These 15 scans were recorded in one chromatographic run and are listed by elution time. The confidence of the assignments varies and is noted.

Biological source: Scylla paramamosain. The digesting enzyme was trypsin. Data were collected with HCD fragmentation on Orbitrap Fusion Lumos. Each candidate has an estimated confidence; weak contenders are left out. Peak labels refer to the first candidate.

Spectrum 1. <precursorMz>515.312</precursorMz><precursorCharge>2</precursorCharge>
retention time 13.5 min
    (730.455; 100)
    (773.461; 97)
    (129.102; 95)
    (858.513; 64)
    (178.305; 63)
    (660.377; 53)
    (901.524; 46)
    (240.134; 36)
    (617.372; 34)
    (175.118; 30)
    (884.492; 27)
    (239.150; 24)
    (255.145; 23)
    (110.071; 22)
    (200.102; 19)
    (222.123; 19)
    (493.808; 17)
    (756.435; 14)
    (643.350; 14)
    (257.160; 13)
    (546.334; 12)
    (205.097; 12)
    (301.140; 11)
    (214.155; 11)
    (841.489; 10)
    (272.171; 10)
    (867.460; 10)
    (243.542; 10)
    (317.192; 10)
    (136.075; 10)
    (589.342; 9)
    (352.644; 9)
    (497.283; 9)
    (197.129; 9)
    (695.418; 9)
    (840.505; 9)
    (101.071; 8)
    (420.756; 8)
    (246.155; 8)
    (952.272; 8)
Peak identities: 175.118 y1 +R | 246.155 y2 +A | 317.192 y3 +A | 589.342 y5 +TK[Carbamyl] | 660.377 y6 +A | 773.461 y7 +L | 901.524 y8 +Q | 257.160 b2 +KQ | 643.350 y6-NH3 | 756.435 y7-NH3 | 884.492 y8-NH3 | 239.150 b2-H2O | 240.134 b2-NH3 | 695.418 b6-H2O | 101.071 imm. Q
Rank 1: KQLATK[Carbamyl]AAR
Reliability: fair
Neutral mass: 1028.609 Da

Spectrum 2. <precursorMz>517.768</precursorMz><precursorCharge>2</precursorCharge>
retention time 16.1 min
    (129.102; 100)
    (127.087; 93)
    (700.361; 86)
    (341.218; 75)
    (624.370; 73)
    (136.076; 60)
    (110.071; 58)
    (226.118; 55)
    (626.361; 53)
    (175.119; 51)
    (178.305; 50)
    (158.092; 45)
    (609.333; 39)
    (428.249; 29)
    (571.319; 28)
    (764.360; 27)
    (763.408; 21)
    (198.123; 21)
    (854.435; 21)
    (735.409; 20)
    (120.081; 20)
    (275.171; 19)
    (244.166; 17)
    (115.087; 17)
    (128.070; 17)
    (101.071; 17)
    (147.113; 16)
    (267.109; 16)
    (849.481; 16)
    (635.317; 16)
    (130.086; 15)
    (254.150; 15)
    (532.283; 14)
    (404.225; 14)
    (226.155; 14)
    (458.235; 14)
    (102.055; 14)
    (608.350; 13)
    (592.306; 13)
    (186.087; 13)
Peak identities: 175.119 y1 +R | 635.317 y5 | 764.360 y6 +E | 158.092 y1-NH3 | 458.235 y4-CH4SO | 571.319 y5-CH4SO | 700.361 y6-CH4SO | 254.150 b2-NH3 | 102.055 imm. E
Rank 1: VK[Carbamyl]ELM[Oxidation]AER
Reliability: speculative
Alternative assignments: [Carbamyl]-VKELM[Oxidation]AER (speculative)
The fragments leave the site open.
Neutral mass: 1033.521 Da

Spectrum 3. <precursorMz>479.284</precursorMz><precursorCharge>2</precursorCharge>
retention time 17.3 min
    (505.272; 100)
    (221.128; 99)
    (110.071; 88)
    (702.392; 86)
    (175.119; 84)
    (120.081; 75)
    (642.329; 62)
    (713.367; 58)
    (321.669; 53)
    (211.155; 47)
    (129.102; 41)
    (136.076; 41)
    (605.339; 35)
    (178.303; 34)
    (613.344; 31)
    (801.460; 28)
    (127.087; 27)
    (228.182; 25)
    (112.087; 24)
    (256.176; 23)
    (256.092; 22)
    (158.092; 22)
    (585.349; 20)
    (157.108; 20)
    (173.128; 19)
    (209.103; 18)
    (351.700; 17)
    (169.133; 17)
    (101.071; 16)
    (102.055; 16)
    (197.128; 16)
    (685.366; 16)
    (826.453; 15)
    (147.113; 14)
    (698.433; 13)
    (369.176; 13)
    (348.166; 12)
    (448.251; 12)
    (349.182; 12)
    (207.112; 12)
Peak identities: 175.119 y1 +R | 605.339 y5 | 702.392 y6 +P | 351.700 y6 2+ | 801.460 y7 +V | 256.176 b2 +RV | 613.344 b5 +PPY | 157.108 y1-H2O | 158.092 y1-NH3 | 685.366 y6-NH3 | 228.182 a2 | 585.349 a5 | 112.087 imm. R-NH3 | 136.076 imm. Y
Rank 1: RVPPYLGR
Reliability: firm
Modifications: none
Neutral mass: 956.553 Da
Peptide ends: one end was not made by the enzyme
Order taken from the database: P4-Y5, L6-G7

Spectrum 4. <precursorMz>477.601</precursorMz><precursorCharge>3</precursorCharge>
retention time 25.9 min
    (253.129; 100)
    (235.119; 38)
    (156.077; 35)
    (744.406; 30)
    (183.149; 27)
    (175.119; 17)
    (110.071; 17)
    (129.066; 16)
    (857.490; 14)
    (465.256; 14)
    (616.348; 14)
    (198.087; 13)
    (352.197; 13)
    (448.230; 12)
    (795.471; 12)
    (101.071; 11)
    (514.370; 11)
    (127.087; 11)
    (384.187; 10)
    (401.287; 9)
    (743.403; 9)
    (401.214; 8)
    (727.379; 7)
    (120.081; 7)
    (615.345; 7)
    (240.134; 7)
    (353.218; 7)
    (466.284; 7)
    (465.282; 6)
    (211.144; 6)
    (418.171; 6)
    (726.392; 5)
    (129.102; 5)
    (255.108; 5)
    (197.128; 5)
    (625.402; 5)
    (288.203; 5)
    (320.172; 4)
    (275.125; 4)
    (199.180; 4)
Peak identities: nothing assigned
Rank 1: no reliable match
Neutral mass: 1429.781 Da

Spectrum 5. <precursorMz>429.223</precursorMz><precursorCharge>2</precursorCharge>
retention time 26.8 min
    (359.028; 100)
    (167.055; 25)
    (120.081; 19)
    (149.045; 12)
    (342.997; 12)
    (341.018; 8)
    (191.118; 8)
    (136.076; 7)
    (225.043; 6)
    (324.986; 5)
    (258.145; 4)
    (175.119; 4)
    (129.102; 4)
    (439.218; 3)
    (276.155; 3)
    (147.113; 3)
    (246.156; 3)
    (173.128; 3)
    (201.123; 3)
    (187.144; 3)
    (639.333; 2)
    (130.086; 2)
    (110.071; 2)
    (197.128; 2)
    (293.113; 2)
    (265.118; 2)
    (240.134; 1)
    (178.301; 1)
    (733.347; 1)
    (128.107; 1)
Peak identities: 147.113 y1 +K | 276.155 y2 +E | 439.218 y3 +Y | 639.333 y5 +SL | 129.102 y1-H2O | 130.086 y1-NH3 | 258.145 y2-H2O | 191.118 a2 | 120.081 imm. F | 136.076 imm. Y
Rank 1: AFSLYEK
Reliability: fair
Neutral mass: 856.431 Da

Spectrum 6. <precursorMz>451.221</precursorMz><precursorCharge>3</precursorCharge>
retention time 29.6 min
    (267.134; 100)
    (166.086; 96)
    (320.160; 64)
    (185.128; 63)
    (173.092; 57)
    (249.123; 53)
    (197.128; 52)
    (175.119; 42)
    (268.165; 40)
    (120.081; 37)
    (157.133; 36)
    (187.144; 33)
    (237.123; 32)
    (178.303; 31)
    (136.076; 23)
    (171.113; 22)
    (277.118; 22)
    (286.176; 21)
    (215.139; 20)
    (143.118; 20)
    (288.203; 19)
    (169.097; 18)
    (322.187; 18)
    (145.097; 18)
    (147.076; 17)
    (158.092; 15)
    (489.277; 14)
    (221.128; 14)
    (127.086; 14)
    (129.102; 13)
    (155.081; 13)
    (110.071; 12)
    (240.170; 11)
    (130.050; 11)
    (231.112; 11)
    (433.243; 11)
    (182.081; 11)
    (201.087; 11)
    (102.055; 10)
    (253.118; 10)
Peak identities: nothing assigned
Rank 1: no confident match
Neutral mass: 1350.641 Da

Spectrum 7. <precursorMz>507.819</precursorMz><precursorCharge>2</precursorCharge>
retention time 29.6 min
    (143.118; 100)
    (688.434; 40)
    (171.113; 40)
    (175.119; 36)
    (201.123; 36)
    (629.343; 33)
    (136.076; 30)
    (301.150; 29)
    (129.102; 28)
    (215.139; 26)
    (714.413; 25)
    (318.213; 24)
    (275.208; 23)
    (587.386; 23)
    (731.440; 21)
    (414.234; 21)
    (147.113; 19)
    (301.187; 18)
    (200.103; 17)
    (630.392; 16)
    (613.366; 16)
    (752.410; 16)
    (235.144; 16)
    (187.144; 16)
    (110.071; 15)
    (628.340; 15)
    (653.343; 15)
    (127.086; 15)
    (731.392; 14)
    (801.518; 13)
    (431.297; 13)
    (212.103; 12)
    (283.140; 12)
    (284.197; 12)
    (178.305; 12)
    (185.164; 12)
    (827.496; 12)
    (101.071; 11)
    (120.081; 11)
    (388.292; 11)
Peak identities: 147.113 y1 +K | 318.213 y2 +K[Carbamyl] | 431.297 y3 +I | 630.392 y5 +AQ | 731.440 y6 +T | 171.113 b2 +GL | 284.197 b3 +L | 129.102 y1-H2O | 301.187 y2-NH3 | 613.366 y5-NH3 | 714.413 y6-NH3 | 827.496 y7-NH3 | 143.118 a2 | 283.140 internal TAQ-H2O | 301.150 internal TAQ | 414.234 internal LTAQ | 101.071 imm. Q
Rank 1: GLLTAQIK[Carbamyl]K
Reliability: good
Modifications: carbamylation on K8
Protein match: Mitochondrial cytochrome c oxidase subunit VIc/VIIs domain-containing protein (O3P69_009246, A0AAW0TAD9)
Protein's organism: Scylla paramamosain
Neutral mass: 1013.623 Da
Order taken from the database: G1-L2, A5-Q6

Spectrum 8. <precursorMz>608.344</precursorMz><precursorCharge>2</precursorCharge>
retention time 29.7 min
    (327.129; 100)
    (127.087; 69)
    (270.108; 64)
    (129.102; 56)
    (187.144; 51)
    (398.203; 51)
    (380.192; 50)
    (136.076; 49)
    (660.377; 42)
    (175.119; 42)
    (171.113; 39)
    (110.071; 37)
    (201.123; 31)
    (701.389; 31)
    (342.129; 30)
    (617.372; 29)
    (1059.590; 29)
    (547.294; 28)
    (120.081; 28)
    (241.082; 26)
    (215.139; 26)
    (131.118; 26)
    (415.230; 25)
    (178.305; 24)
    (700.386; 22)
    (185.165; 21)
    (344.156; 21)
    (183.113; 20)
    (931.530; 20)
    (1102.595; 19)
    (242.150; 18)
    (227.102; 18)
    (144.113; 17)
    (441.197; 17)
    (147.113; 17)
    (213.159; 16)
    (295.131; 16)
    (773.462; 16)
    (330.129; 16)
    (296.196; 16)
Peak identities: 175.119 y1 +R | 547.294 y4 +NK[Carbamyl]S | 660.377 y5 +L | 773.462 y6 +L | 1102.595 y10 | 171.113 b2 +IG | 242.150 b3 +A
Rank 1: IGASNLLNK[Carbamyl]SR
Reliability: good
Modifications: carbamylation on K9
Protein match: Uncharacterized protein (O3P69_015884, A0AAW0T7W8)
Protein's organism: Scylla paramamosain
Neutral mass: 1214.673 Da
Order taken from the database: S4-N5, N8-S10

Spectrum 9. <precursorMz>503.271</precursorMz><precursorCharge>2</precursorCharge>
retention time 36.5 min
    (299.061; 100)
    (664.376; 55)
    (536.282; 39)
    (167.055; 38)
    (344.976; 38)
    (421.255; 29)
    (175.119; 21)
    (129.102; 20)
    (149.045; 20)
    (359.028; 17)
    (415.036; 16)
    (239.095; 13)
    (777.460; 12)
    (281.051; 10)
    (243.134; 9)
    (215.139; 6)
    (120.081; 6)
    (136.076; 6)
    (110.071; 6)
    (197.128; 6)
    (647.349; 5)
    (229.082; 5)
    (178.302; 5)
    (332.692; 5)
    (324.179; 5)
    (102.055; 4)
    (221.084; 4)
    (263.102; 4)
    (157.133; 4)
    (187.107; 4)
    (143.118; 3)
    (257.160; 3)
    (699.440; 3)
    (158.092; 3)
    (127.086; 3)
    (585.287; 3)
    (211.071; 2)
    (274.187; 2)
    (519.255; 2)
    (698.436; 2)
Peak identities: 175.119 y1 +R | 274.187 y2 +V | 421.255 y3 +F | 536.282 y4 +D | 664.376 y5 +K | 332.692 y5 2+ | 777.460 y6 +I | 229.082 b2 +[Formyl]-EA | 585.287 b5 +IKD | 158.092 y1-NH3 | 257.160 y2-NH3 | 519.255 y4-NH3 | 647.349 y5-NH3 | 324.179 y5-NH3 2+ | 211.071 b2-H2O | 102.055 imm. E | 120.081 imm. F
Rank 1: [Formyl]-EAIKDFVR
Reliability: fair
Neutral mass: 1004.527 Da

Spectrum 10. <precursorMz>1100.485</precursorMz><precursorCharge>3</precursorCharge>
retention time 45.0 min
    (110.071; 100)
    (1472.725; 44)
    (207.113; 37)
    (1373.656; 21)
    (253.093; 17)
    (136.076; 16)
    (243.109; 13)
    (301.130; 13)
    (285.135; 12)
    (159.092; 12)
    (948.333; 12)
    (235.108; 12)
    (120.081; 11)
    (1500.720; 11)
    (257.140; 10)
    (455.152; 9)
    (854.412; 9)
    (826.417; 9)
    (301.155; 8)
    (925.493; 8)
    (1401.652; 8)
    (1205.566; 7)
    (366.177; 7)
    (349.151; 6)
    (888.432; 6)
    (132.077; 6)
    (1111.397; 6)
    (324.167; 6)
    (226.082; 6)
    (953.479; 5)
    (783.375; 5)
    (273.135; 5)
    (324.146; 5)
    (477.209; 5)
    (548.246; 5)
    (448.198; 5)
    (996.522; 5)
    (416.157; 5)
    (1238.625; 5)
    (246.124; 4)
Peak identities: 235.108 b2 +SF | 349.151 b3 +N | 477.209 b4 +Q | 548.246 b5 +A | 888.432 b8 +PSR | 1401.652 b15 | 1500.720 b16 +V | 207.113 a2 | 1373.656 a15 | 1472.725 a16 | 243.109 internal NQ | 253.093 internal HD | 257.140 internal HF-CO | 273.135 internal YH-CO | 285.135 internal HF | 301.130 internal YH | 416.157 internal DYH | 448.198 internal YHF | 455.152 internal HDSD | 110.071 imm. H | 120.081 imm. F | 136.076 imm. Y | 159.092 imm. W
Rank 1: SFNQAPSRPSSGGGAVHDSDSQYDYHFSWL
Reliability: tentative
Neutral mass: 3298.433 Da

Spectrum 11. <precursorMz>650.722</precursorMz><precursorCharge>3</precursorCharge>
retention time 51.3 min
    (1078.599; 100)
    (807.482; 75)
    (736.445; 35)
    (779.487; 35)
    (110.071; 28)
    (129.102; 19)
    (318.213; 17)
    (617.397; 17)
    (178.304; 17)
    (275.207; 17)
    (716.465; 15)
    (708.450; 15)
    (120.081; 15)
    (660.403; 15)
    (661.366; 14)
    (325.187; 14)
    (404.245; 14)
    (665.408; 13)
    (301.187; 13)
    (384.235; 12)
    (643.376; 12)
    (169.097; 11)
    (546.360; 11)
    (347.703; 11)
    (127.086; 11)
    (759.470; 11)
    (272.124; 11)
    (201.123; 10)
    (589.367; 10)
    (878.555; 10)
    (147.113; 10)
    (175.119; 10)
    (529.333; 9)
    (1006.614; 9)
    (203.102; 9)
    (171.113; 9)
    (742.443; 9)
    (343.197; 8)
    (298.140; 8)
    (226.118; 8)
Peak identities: 147.113 y1 +K | 318.213 y2 +K[Carbamyl] | 589.367 y5 +ATV | 660.403 y6 +A | 759.470 y7 +V | 643.376 y13 2+ | 384.235 b3 +LNR | 665.408 b6 +LPA | 736.445 b7 +A | 807.482 b8 +A | 404.245 b8 2+ | 1078.599 b11 +VGD | 129.102 y1-H2O | 301.187 y2-NH3 | 742.443 y7-NH3 | 708.450 a7 | 779.487 a8 | 169.097 internal PA | 171.113 internal AV | 201.123 internal TV | 272.124 internal VGD | 343.197 internal VAAT
Rank 1: LNRLPAAAVGDIVAATVK[Carbamyl]K
Reliability: fair
Neutral mass: 1949.144 Da

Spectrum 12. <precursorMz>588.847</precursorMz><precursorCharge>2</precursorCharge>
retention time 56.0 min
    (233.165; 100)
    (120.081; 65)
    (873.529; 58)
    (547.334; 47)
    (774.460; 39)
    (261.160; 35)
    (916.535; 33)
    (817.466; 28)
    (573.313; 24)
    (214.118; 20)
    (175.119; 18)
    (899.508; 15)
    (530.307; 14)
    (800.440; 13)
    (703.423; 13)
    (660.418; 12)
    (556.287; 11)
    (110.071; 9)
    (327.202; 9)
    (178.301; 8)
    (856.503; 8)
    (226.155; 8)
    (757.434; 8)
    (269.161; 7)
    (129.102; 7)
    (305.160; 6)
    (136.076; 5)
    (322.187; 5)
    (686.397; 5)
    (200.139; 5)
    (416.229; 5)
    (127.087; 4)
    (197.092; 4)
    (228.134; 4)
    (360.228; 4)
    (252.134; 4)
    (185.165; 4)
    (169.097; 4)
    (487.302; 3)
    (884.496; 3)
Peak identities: 175.119 y1 +R | 322.187 y2 +F | 703.423 y5 +LPK[Carbamyl] | 817.466 y6 +N | 916.535 y7 +V | 261.160 b2 +FI | 360.228 b3 +V | 305.160 y2-NH3 | 573.313 y4-NH3 | 686.397 y5-NH3 | 800.440 y6-NH3 | 899.508 y7-NH3 | 233.165 a2 | 200.139 internal NL-CO | 214.118 internal VN | 228.134 internal NL | 269.161 internal PK[Carbamyl] | 327.202 internal IVN | 416.229 internal PK[Carbamyl]F | 120.081 imm. F
Rank 1: FIVNLPK[Carbamyl]FR
Reliability: speculative
Alternative assignments: [Carbamyl]-FIVNLPKFR (speculative)
The fragments leave the site open.
Neutral mass: 1175.679 Da

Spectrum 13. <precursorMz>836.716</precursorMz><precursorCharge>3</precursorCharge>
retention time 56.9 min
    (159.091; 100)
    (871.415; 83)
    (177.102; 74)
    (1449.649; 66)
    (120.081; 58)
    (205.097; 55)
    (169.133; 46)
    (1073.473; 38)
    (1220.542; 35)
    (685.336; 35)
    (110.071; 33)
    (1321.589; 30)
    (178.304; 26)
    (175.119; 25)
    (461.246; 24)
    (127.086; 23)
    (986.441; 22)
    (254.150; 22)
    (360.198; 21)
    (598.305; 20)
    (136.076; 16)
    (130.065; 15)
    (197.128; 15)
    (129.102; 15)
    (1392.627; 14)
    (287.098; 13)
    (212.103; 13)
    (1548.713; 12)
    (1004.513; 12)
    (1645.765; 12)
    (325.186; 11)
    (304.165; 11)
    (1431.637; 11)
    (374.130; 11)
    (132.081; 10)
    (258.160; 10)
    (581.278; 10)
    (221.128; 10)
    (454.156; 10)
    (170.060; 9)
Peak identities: 175.119 y1 +R | 360.198 y4 +GGA | 461.246 y5 +T | 598.305 y6 +H | 685.336 y7 +S | 871.415 y8 +W | 986.441 y9 +D | 1073.473 y10 +S | 1220.542 y11 +F | 1321.589 y12 +T | 1392.627 y13 +A | 1449.649 y14 +G | 1548.713 y15 +V | 1645.765 y16 +P | 205.097 b2 +GF | 304.165 b3 +V | 581.278 y6-NH3 | 1431.637 y14-H2O | 177.102 a2 | 169.133 internal PV-CO | 197.128 internal PV | 212.103 internal NP | 254.150 internal PVG | 287.098 internal N[Deamidated]GN | 325.186 internal PVGA | 374.130 internal SN[Deamidated]GN | 110.071 imm. H | 120.081 imm. F | 159.091 imm. W
Rank 1: GFVWSN[Deamidated]GNPVGATFSDWSHTGGAR
Reliability: fair
Alternative assignments: GFVWSNGN[Deamidated]PVGATFSDWSHTGGAR (speculative)
Protein match: DnaJ homolog subfamily C member 10 (O3P69_013691, A0AAW0SR35)
Protein's organism: Scylla paramamosain
Neutral mass: 2507.126 Da

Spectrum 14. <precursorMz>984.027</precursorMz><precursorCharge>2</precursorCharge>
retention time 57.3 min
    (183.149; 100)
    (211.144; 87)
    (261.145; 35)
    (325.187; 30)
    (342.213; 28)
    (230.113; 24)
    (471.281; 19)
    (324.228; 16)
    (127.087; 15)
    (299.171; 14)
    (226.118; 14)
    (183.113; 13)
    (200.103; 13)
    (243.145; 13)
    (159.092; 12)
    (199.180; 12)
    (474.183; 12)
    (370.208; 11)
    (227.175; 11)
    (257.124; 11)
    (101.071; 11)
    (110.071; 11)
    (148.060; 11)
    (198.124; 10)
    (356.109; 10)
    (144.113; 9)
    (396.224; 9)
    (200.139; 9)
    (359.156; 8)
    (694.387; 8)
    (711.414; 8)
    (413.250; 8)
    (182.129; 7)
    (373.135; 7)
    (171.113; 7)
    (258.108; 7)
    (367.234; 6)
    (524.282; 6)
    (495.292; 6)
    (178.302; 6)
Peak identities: 148.060 y1 +E | 261.145 y2 +L | 471.281 y4 +PL | 243.145 b2 +K[Carbamyl]A | 342.213 b3 +V | 413.250 b4 +A | 711.414 b7 +QGL | 226.118 b2-NH3 | 325.187 b3-NH3 | 396.224 b4-NH3 | 524.282 b5-NH3 | 694.387 b7-NH3 | 144.113 a1 | 257.124 internal AQG | 299.171 internal VAQ | 324.228 internal PLL | 359.156 internal TQE | 370.208 internal AVAQ | 373.135 internal QED | 474.183 internal TQED | 101.071 imm. Q
Rank 1: K[Carbamyl]AVAQGLITQEDAQPLLE
Reliability: tentative
Neutral mass: 1966.039 Da

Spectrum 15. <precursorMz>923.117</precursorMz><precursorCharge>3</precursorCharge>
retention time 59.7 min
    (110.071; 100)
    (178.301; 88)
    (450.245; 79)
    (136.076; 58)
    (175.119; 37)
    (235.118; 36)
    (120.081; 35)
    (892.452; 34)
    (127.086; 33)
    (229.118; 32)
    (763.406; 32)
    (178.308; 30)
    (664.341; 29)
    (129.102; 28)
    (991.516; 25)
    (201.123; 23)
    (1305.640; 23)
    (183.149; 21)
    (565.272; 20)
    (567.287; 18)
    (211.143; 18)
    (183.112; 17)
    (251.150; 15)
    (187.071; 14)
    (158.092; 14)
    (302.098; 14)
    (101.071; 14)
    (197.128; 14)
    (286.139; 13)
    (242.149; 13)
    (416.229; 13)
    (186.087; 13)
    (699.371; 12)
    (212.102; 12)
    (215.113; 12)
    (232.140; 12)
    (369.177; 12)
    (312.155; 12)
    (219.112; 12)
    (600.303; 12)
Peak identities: 175.119 y1 +R | 232.140 y2 +G | 450.245 y4 +AF | 565.272 y5 +D | 664.341 y6 +V | 763.406 y7 +V | 892.452 y8 +E | 991.516 y9 +V | 1305.640 y12 +GQE | 229.118 b2 +LD | 158.092 y1-NH3 | 215.113 y2-NH3 | 201.123 a2 | 186.087 internal GQ | 187.071 internal GE | 219.112 internal AF | 286.139 internal LN[Deamidated]G | 302.098 internal N[Deamidated]GE | 101.071 imm. Q | 120.081 imm. F | 136.076 imm. Y
Rank 1: LDLN[Deamidated]GEVTLTNQYGQEVEVVDAFGR
Reliability: fair
Alternative assignments: LDLNGEVTLTN[Deamidated]QYGQEVEVVDAFGR (speculative)
Protein match: Uncharacterized protein (O3P69_011227, A0AAW0SUM8)
Protein's organism: Scylla paramamosain
Neutral mass: 2766.329 Da